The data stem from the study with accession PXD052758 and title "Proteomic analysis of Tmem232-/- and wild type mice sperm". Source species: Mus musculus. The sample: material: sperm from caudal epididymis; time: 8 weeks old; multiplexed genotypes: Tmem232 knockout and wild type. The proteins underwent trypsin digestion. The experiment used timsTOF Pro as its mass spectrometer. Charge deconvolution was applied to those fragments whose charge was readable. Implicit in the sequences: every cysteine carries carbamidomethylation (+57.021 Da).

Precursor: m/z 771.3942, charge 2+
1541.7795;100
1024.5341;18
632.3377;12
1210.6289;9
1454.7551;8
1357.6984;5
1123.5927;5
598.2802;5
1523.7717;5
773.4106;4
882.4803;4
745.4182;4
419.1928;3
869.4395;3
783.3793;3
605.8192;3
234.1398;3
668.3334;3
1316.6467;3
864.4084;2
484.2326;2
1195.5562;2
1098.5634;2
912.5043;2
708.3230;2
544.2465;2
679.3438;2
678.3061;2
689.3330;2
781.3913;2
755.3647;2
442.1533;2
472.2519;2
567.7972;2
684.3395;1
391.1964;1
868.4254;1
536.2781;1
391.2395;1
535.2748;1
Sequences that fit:
1. SPFSVGVSPSLDLSK, carrying a sodium ion in place of a proton (+21.982 Da) at an undetermined site	0.90
From protein: Filamin-A (Flna, Q8BTM8)
Residues: 959-973
Matched peaks:
1541.7795;100 [precursor]
1024.5341;18 [y10]
632.3377;12 [unknown]
1210.6289;9 [y12]
1454.7551;8 [y14]
1357.6984;5 [y13]
1123.5927;5 [y11]
598.2802;5 [unknown]
1523.7717;5 [unknown]
773.4106;4 [unknown]
882.4803;4 [unknown]
745.4182;4 [unknown]
419.1928;3 [b4]
869.4395;3 [unknown]
783.3793;3 [unknown]
605.8192;3 [y12++]
234.1398;3 [unknown]
668.3334;3 [unknown]
1316.6467;3 [unknown]
864.4084;2 [unknown]
484.2326;2 [y4]
1195.5562;2 [b12]
1098.5634;2 [unknown]
912.5043;2 [unknown]
708.3230;2 [unknown]
544.2465;2 [unknown]
679.3438;2 [y13++]
678.3061;2 [unknown]
689.3330;2 [unknown]
781.3913;2 [y7]
755.3647;2 [unknown]
442.1533;2 [unknown]
472.2519;2 [unknown]
567.7972;2 [unknown]
684.3395;1 [unknown]
391.1964;1 [a4]
868.4254;1 [y8]
536.2781;1 [unknown]
391.2395;1 [unknown]
535.2748;1 [unknown]